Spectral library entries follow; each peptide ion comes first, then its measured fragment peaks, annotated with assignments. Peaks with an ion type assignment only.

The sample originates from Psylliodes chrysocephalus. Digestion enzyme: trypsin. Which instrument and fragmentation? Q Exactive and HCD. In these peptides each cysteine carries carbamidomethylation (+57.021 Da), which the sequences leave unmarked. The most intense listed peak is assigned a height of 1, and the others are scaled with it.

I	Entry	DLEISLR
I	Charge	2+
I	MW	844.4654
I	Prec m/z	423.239
# Ion m/z | RA | ion
617.362 | 0.255 | y5
488.319 | 0.200 | y4
375.237 | 0.155 | y3
358.160 | 0.056 | b3
288.203 | 0.041 | y2
229.119 | 0.231 | b2
201.123 | 0.983 | a2
175.119 | 0.191 | y1
102.055 | 0.046 | immonium E
88.040 | 0.049 | a1
86.097 | 1.000 | immonium L/I
84.045 | 0.048 | immonium E-H2O
$$$$
Confidence: probable, 95%

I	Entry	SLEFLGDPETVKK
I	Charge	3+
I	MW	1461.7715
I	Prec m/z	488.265
# Ion m/z | RA | ion
986.554 | 0.087 | y9
873.466 | 0.214 | y8
816.439 | 0.036 | y7
701.419 | 0.339 | y6
631.838 | 0.030 | y11++
622.828 | 0.049 | y11-H2O++
567.311 | 0.050 | y10++
555.312 | 0.026 | internal-PETVK
493.780 | 0.080 | y9++
475.325 | 0.057 | y4
437.239 | 0.059 | y8++
427.217 | 0.033 | internal-PETV
351.213 | 0.248 | y6++
342.207 | 0.028 | y6-H2O++
330.165 | 0.083 | b3
328.151 | 0.026 | internal-PET
286.139 | 0.082 | internal-LGD
277.118 | 0.141 | internal-EF
275.207 | 0.065 | y2
261.159 | 0.049 | internal-FL
259.107 | 0.051 | internal-EF-H2O
249.123 | 0.201 | internal-EF-CO
233.165 | 0.160 | internal-FL-CO
227.102 | 0.029 | internal-PE
201.123 | 0.286 | b2
173.128 | 1.000 | a2
171.113 | 0.033 | internal-LG
147.113 | 0.072 | y1
143.118 | 0.037 | internal-LG-CO
130.086 | 0.035 | y1-NH3
129.102 | 0.085 | y1-H2O
120.081 | 0.162 | immonium F
102.055 | 0.030 | immonium E
$$$$
Confidence: secure, 99%

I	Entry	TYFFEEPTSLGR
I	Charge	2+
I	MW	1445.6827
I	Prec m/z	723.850
# Ion m/z | RA | ion
1182.579 | 0.371 | y10
1035.510 | 0.454 | y9
888.443 | 0.400 | y8
870.433 | 0.052 | y8-H2O
759.400 | 0.278 | y7
741.389 | 0.034 | y7-H2O
670.283 | 0.020 | b5-H2O
630.357 | 0.645 | y6
613.331 | 0.023 | y6-NH3
612.343 | 0.017 | y6-H2O
553.227 | 0.029 | internal-FFEE
533.304 | 0.022 | y5
432.255 | 0.037 | y4
424.185 | 0.066 | internal-FFE
412.186 | 0.203 | b3
406.161 | 0.042 | internal-FEE
394.173 | 0.031 | b3-H2O
345.225 | 0.019 | y3
315.682 | 0.025 | y6++
311.138 | 0.026 | internal-YF
295.144 | 0.130 | internal-FF
283.144 | 0.037 | internal-YF-CO
277.119 | 0.063 | internal-FE
267.149 | 0.218 | internal-FF-CO
265.118 | 0.694 | b2
259.091 | 0.027 | internal-EE
258.145 | 0.018 | internal-SLG
249.123 | 0.024 | internal-FE-CO
237.123 | 1.000 | a2
232.140 | 0.062 | y2
175.119 | 0.048 | y1
136.076 | 0.110 | immonium Y
120.081 | 0.302 | immonium F
$$$$
Confidence: secure, 99%